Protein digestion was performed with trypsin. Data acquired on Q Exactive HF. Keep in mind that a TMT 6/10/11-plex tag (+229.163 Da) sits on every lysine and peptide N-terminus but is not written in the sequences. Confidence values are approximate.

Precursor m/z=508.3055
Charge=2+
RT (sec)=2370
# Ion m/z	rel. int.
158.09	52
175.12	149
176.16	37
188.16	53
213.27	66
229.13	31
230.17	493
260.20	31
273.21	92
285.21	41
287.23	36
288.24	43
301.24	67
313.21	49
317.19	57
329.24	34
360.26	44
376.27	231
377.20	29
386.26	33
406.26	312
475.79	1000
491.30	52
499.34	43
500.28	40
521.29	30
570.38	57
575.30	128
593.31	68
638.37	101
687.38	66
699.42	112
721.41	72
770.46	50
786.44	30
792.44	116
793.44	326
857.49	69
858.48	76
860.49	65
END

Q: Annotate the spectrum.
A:
  175.12 y1 +R
  317.19 y3 +AA
  687.38 y7
  329.24 b1 +V
  386.26 b2 +G
  499.34 b3 +L
  570.38 b4 +A
  699.42 b5 +E
  770.46 b6 +A
  158.09 y1-NH3
  229.13 y2-NH3
  301.24 a1
  230.17 whole tag

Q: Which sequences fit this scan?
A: VGLAEAAR (0.99)

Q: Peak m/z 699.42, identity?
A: It is b5 at m/z 699.42: the first 5 residues (VGLAE), charge 1+.

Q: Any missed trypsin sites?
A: No missed cleavages.

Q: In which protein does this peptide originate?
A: Cathepsin D (CTSD, A0A3Q2KW49), residues 406 to 413.